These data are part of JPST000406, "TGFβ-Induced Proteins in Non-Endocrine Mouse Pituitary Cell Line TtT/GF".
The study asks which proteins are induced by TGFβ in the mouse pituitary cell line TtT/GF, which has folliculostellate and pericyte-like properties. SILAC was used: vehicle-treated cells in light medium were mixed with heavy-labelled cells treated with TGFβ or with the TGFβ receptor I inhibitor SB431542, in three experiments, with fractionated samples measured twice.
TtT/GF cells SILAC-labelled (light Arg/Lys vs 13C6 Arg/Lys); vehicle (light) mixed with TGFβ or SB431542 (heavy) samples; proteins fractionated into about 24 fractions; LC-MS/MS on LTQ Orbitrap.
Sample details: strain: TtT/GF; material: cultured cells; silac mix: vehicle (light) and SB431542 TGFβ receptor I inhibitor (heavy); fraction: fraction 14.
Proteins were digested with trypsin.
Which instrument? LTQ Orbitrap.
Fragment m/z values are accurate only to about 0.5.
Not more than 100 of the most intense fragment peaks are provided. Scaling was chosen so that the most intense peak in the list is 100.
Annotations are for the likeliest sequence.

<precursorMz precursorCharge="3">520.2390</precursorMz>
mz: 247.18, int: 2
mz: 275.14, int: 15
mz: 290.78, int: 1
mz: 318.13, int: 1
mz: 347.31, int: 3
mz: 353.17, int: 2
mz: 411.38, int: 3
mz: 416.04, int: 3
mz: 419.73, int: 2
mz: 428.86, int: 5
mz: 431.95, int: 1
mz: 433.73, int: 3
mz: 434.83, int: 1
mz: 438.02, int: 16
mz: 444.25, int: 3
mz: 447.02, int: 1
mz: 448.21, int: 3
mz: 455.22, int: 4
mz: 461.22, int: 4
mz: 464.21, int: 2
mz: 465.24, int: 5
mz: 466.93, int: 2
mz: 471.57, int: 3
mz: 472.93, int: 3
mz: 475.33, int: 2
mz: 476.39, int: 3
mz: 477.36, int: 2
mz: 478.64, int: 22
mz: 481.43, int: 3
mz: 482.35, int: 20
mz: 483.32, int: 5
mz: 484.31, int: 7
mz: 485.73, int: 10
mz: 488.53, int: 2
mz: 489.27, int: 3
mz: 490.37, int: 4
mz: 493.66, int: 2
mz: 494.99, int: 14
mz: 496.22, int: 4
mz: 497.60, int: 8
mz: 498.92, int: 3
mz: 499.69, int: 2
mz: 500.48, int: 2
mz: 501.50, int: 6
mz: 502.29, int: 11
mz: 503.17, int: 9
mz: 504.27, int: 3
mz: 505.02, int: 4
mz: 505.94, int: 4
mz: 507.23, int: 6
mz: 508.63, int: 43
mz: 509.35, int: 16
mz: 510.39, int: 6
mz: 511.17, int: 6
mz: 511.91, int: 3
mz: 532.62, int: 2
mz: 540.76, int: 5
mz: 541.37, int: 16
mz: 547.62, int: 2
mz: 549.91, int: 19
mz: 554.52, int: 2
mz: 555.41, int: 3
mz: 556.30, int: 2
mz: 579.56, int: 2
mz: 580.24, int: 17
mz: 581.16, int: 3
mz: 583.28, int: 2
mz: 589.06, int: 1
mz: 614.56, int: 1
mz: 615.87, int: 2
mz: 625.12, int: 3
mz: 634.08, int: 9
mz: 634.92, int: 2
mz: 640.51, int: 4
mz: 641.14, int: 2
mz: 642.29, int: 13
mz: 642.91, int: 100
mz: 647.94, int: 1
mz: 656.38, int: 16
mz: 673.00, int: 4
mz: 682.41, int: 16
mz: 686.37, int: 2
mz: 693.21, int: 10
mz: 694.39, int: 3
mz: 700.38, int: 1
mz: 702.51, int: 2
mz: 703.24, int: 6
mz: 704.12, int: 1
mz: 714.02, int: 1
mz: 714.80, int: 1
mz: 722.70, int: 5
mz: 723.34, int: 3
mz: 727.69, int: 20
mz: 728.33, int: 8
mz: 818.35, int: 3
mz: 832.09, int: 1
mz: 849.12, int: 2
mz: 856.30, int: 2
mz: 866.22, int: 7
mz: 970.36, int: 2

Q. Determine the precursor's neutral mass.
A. 1557.695 Da, from (m/z − 1.00728) × 3.

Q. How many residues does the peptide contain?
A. It has 11 residues.

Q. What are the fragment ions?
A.
465.24,y3 +FHR(+6.02)
580.24,y4 +D
693.21,y5 +L
970.36,y7 +NY
485.73,y7 2+
549.91,y8 2+ +Q
642.91,y9 2+ +W
482.35,y10 3+ +C(+57.02)
275.14,b2 +NC(+57.02)
461.22,b3 +W
703.24,b5 +QN
866.22,b6 +Y
581.16,y4 M+1
694.39,y5 M+1
704.12,b5 M+1

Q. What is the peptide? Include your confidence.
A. NC(+57.02)WQNYLDFHR(+6.02)
Posterior probability: 99%

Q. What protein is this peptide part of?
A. Cytochrome c oxidase subunit 6B1 (Cox6b1, P56391), residues 29 to 39.

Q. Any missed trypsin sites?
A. Count: 0.